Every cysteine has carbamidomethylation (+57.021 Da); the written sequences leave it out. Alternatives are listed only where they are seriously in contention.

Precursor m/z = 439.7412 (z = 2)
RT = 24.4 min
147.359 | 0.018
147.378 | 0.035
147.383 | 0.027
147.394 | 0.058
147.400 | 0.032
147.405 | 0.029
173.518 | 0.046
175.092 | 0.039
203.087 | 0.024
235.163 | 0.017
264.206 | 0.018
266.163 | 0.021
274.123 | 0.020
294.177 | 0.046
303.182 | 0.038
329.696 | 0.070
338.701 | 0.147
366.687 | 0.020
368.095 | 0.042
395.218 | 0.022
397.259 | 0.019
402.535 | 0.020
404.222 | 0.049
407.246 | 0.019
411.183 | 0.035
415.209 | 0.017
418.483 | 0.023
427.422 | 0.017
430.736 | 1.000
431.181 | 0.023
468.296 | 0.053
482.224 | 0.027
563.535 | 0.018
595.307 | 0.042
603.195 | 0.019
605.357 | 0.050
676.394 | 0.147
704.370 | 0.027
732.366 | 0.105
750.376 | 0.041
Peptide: AMAHALHK
How sure: 99%
PTMs: none
Molecular formula: C38H63N13O9S
Theoretical neutral mass: 877.4592 Da
Error: +9.8 ppm
Bonds covered: 7 of 7
Source protein: Metabotropic glutamate receptor 3 (GRM3, Q14832)
Precursor neutral mass: 877.468 Da
Order not shown by the fragments: none
Annotated peaks:
175.092 a2
203.087 b2
266.163 y2-H2O
274.123 b3
303.182 y5++
338.701 y6++
366.687 b7++
397.259 y3
404.222 y7++
411.183 b4
430.736 parent-H2O++
468.296 y4
482.224 b5
595.307 b6
605.357 y5
676.394 y6
704.370 a7
732.366 b7

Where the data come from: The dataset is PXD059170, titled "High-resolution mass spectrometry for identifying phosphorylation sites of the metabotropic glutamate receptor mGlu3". This sample is of Homo sapiens origin. The protease used was trypsin. Spectra were recorded on Orbitrap Fusion using CID fragmentation.